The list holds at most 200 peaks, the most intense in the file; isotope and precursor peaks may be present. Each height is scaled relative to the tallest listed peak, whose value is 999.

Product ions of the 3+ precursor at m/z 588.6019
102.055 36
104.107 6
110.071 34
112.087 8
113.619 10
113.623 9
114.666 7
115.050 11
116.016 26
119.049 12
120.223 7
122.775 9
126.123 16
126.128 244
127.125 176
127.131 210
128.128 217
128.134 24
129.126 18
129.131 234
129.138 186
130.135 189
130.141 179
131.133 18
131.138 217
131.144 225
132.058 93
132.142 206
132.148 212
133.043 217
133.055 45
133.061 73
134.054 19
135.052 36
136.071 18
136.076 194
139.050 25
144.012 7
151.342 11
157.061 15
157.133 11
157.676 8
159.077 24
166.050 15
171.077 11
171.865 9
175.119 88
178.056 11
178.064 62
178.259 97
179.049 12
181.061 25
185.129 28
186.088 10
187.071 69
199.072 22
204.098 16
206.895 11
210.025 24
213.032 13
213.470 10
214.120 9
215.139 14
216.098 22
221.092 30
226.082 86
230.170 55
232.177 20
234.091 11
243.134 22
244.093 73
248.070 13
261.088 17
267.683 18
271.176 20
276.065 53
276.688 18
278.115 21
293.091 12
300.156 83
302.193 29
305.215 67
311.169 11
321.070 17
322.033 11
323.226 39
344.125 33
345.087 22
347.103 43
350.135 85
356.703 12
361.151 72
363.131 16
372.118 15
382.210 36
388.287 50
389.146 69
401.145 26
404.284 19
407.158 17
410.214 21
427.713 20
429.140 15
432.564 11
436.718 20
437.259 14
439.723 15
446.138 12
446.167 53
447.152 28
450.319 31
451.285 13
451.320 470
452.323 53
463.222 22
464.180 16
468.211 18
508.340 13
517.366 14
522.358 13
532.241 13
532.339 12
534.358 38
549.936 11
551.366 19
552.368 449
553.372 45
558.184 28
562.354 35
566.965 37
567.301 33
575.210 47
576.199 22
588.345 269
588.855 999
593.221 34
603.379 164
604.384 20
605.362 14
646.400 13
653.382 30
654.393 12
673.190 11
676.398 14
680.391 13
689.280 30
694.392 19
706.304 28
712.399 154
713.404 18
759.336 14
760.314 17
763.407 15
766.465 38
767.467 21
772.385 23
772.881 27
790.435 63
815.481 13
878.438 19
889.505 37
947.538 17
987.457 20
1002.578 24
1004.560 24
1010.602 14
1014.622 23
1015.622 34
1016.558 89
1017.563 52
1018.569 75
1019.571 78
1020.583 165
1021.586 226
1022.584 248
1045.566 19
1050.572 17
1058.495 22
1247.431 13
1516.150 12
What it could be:
  ENYGELADC(cam)C(cam)TK(tmtpro): 0.99
Modified residues: carbamidomethylation on C9, carbamidomethylation on C10 and a TMTpro tag on K12
Molecular formula: C66[13C]7H115N17[15N]2O27S2
Precursor mass error: +0.7 ppm
Backbone bonds with an ion: 10 of 11
Organism: Mus musculus
Precursor neutral mass: 1762.784 Da
Residues the ladder does not order: E1-N2
Peaks accounted for: a1 = 102.06; reporter = 126.12; reporter = 126.13; reporter = 127.13; reporter = 127.13; reporter = 128.13; reporter = 128.13; reporter = 129.13; reporter = 129.13; reporter = 129.14; reporter = 130.14; reporter = 130.14; reporter = 131.13; reporter = 131.14; reporter = 131.14; reporter = 132.14; reporter = 132.15; immonium C(cam) = 133.04; immonium Y = 136.08; a2 = 216.10; b2-H2O = 226.08; b2 = 244.09; y2-H2O(2+) = 267.68; y2(2+) = 276.69; int(GEL) = 300.16; whole tag = 305.22; int(ADC(cam)) = 347.10; int(YGE) = 350.14; y3(2+) = 356.70; b3-H2O = 389.15; b3 = 407.16; y4-H2O(2+) = 427.71; y4(2+) = 436.72; b4-H2O = 446.17; b4-NH3 = 447.15; y1 = 451.32; y1 isotope = 452.32; int(YGEL) = 463.22; b4 = 464.18; y2-H2O = 534.36; y2 = 552.37; y2 isotope = 553.37; b5-H2O = 575.21; b5-NH3 = 576.20; b5 = 593.22; b6-NH3 = 689.28; y3-H2O = 694.39; b6 = 706.30; y3 = 712.40; y3 isotope = 713.40; b7-H2O = 759.34; b7-NH3 = 760.31; y5 = 987.46; y6 = 1058.50

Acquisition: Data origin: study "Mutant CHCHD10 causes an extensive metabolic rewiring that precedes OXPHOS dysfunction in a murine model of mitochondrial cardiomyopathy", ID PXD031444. The origin of the sample is Mus musculus. Experimental condition: material: heart. Digested with trypsin. The spectra come from Orbitrap Fusion Lumos, and fragmentation was by HCD.